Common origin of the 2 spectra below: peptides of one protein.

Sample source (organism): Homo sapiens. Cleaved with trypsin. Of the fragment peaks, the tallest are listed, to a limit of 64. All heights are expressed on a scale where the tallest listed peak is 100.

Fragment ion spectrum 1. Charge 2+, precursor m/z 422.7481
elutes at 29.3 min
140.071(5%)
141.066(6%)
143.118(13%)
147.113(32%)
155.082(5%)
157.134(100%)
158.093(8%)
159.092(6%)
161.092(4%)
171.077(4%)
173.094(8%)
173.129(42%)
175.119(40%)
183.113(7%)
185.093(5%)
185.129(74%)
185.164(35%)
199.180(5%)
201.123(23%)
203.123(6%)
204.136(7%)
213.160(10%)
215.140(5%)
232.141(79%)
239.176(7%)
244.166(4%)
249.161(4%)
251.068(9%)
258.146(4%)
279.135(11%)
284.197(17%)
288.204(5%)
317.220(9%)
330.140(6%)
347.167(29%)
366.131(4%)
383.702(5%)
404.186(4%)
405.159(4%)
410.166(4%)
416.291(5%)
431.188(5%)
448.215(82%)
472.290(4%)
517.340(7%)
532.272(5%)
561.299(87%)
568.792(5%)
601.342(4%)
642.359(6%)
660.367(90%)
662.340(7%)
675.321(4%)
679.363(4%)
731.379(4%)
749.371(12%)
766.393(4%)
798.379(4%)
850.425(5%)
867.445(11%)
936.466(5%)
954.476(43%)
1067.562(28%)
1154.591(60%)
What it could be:
1. ALVITDGR (99%)
Identified fragments:
140.071(5%) (?)
141.066(6%) (?)
143.118(13%) (?)
147.113(32%) (?)
155.082(5%) (?)
157.134(100%) (a(2))
158.093(8%) (y(1)-NH3)
159.092(6%) (?)
161.092(4%) (?)
171.077(4%) (?)
173.094(8%) (?)
173.129(42%) (?)
175.119(40%) (y(1))
183.113(7%) (?)
185.093(5%) (?)
185.129(74%) (b(2))
185.164(35%) (internal-LV-CO)
199.180(5%) (?)
201.123(23%) (?)
203.123(6%) (?)
204.136(7%) (?)
213.160(10%) (internal-LV)
215.140(5%) (internal-IT)
232.141(79%) (y(2))
239.176(7%) (?)
244.166(4%) (?)
249.161(4%) (?)
251.068(9%) (?)
258.146(4%) (?)
279.135(11%) (?)
284.197(17%) (b(3))
288.204(5%) (?)
317.220(9%) (?)
330.140(6%) (y(3)-NH3)
347.167(29%) (y(3))
366.131(4%) (?)
383.702(5%) (?)
404.186(4%) (?)
405.159(4%) (?)
410.166(4%) (?)
416.291(5%) (?)
431.188(5%) (y(4)-NH3)
448.215(82%) (y(4))
472.290(4%) (?)
517.340(7%) (?)
532.272(5%) (?)
561.299(87%) (y(5))
568.792(5%) (?)
601.342(4%) (?)
642.359(6%) (y(6)-H2O)
660.367(90%) (y(6))
662.340(7%) (?)
675.321(4%) (?)
679.363(4%) (?)
731.379(4%) (?)
749.371(12%) (?)
766.393(4%) (?)
798.379(4%) (?)
850.425(5%) (?)
867.445(11%) (?)
936.466(5%) (?)
954.476(43%) (?)
1067.562(28%) (?)
1154.591(60%) (?)

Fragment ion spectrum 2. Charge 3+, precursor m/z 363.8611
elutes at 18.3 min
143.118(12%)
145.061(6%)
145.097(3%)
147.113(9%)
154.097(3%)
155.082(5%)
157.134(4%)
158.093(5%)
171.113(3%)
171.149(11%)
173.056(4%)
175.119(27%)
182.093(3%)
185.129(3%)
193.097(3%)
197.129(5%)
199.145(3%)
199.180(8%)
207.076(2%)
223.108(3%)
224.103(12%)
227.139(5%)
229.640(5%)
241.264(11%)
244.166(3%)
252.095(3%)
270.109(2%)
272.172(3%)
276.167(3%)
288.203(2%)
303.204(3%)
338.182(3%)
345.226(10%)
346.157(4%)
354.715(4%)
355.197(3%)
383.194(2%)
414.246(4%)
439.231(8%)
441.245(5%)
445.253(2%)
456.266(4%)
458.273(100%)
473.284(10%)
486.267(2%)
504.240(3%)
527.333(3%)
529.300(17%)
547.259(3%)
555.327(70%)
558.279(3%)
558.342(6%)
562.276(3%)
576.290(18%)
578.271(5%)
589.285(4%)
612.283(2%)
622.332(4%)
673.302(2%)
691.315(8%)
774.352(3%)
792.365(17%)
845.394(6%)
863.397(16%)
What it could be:
1. IIATDHTYR (99%)
Identified fragments:
143.118(12%) (?)
145.061(6%) (?)
145.097(3%) (?)
147.113(9%) (?)
154.097(3%) (?)
155.082(5%) (?)
157.134(4%) (?)
158.093(5%) (y(1)-NH3)
171.113(3%) (?)
171.149(11%) (?)
173.056(4%) (?)
175.119(27%) (y(1))
182.093(3%) (?)
185.129(3%) (?)
193.097(3%) (?)
197.129(5%) (?)
199.145(3%) (?)
199.180(8%) (a(2))
207.076(2%) (?)
223.108(3%) (?)
224.103(12%) (?)
227.139(5%) (?)
229.640(5%) (?)
241.264(11%) (?)
244.166(3%) (?)
252.095(3%) (?)
270.109(2%) (?)
272.172(3%) (?)
276.167(3%) (?)
288.203(2%) (?)
303.204(3%) (?)
338.182(3%) (y(2))
345.226(10%) (?)
346.157(4%) (?)
354.715(4%) (?)
355.197(3%) (?)
383.194(2%) (?)
414.246(4%) (?)
439.231(8%) (y(3))
441.245(5%) (?)
445.253(2%) (?)
456.266(4%) (?)
458.273(100%) (?)
473.284(10%) (?)
486.267(2%) (?)
504.240(3%) (?)
527.333(3%) (?)
529.300(17%) (?)
547.259(3%) (?)
555.327(70%) (?)
558.279(3%) (y(4)-H2O)
558.342(6%) (?)
562.276(3%) (?)
576.290(18%) (y(4))
578.271(5%) (?)
589.285(4%) (?)
612.283(2%) (?)
622.332(4%) (?)
673.302(2%) (y(5)-H2O)
691.315(8%) (y(5))
774.352(3%) (y(6)-H2O)
792.365(17%) (y(6))
845.394(6%) (y(7)-H2O)
863.397(16%) (y(7))

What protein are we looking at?
Collagen alpha-1(VI) chain (COL6A1, P12109).

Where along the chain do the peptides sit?
IIATDHTYR (202-210), ALVITDGR (724-731).

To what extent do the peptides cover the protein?
Sequence coverage is 2% (17 of 1028 residues).